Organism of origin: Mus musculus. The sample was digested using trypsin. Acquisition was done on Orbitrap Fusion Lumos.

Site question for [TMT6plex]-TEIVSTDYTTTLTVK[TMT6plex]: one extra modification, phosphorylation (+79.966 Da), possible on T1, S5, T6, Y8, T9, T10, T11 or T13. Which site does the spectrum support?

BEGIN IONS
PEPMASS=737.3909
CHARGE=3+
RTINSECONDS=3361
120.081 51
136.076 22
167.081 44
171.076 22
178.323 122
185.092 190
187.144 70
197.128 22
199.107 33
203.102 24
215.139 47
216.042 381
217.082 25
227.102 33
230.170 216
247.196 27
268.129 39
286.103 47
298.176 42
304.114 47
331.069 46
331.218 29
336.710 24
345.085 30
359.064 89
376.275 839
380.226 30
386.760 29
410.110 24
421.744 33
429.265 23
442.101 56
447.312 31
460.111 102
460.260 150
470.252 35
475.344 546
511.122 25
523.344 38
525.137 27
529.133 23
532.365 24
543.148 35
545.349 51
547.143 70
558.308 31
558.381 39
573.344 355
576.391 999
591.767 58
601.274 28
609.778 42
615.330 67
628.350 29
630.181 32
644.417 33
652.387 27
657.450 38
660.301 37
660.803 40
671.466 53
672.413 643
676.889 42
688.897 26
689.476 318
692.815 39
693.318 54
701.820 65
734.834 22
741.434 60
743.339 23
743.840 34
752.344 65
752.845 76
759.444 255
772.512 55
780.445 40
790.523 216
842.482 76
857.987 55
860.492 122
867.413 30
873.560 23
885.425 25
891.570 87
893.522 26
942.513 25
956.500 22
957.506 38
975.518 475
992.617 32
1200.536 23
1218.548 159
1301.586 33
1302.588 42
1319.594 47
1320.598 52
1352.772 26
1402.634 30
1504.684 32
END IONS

The modification is on Y8: [TMT6plex]-TEIVSTDY[Phospho]TTTLTVK[TMT6plex]. Take y7 at 992.617 and b8 at 1218.548: this evidence fits Y8 and not T9. Judged by b6 at 860.492 and b7 at 975.518, the fit is to Y8 and not to T6. y6 at 891.570, b8 at 1218.548 and b9 at 1319.594 will fit Y8 but will not fit T10.

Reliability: 99%
Interpreted peaks: {"Imm-Y": 136.076, "int. TT-H2O": 185.092, "int. TL-CO": 187.144, "int. TL-H2O": 197.128, "int. TT": 203.102, "int. TL": 215.139, "Imm-Y(ph)": 216.042, "int. TD": 217.082, "tag ion": 230.170, "int. STD-H2O": 286.103, "int. STD": 304.114, "int. DY[Phospho]-CO": 331.069, "b1": 331.218, "int. Y[Phospho]T": 345.085, "int. DY[Phospho]": 359.064, "y1": 376.275, "y5-H2O++": 386.760, "int. TDY[Phospho]-H2O": 442.101, "int. TDY[Phospho]": 460.111, "b2": 460.260, "y2": 475.344, "a3": 545.349, "int. STDY[Phospho]": 547.143, "y3-H2O": 558.381, "b3": 573.344, "y3": 576.391, "a4": 644.417, "y4-H2O": 671.466, "b4": 672.413, "y4": 689.476, "b5-H2O": 741.434, "b5": 759.444, "y5-H2O": 772.512, "y5": 790.523, "b6-H2O": 842.482, "b6": 860.492, "y6-H2O": 873.560, "y6": 891.570, "b7-H2O": 957.506, "b7": 975.518, "y7": 992.617, "b8-H2O": 1200.536, "b8": 1218.548, "b9-H2O": 1301.586, "b9-H2O isotope": 1302.588, "b9": 1319.594, "b9 isotope": 1320.598, "b10-H2O": 1402.634}